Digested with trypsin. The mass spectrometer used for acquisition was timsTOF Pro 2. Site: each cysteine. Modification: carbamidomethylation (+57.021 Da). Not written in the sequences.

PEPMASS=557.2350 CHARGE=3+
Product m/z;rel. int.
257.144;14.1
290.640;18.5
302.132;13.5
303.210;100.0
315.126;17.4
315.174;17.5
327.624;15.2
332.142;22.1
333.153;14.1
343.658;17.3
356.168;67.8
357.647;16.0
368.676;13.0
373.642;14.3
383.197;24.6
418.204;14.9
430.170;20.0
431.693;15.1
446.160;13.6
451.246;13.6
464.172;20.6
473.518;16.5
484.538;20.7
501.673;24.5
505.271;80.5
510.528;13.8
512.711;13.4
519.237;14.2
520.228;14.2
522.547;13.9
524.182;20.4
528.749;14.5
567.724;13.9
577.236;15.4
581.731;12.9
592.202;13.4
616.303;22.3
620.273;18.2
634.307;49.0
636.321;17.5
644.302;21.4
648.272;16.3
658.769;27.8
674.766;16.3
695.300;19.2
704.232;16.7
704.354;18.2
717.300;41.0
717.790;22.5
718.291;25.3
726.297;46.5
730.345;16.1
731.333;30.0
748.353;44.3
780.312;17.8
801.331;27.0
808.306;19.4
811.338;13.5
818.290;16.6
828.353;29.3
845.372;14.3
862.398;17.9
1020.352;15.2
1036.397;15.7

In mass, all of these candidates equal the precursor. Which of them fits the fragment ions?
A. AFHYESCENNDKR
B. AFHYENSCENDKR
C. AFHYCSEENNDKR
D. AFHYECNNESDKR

Choice D (AFHYECNNESDKR). Matching the b and y ions to the spectrum gives 5 for A, 5 for B, 4 for C and 11 for D.

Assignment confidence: 0.99
Assigned peaks:
mz,ion
303.21,y2
356.17,b3
430.17,internal HYE
505.27,y4
519.24,b4
567.72,y9-NH3++
577.24,internal FHYE
616.30,y5-H2O
634.31,y5
648.27,b5
717.30,y11-H2O++
717.79,y11-NH3++
718.29,y11-NH3++ M+1
726.30,y11++
730.35,y6-H2O
731.33,y6-NH3
748.35,y6
780.31,a6
808.31,b6
845.37,y7-NH3
862.40,y7
1036.40,b8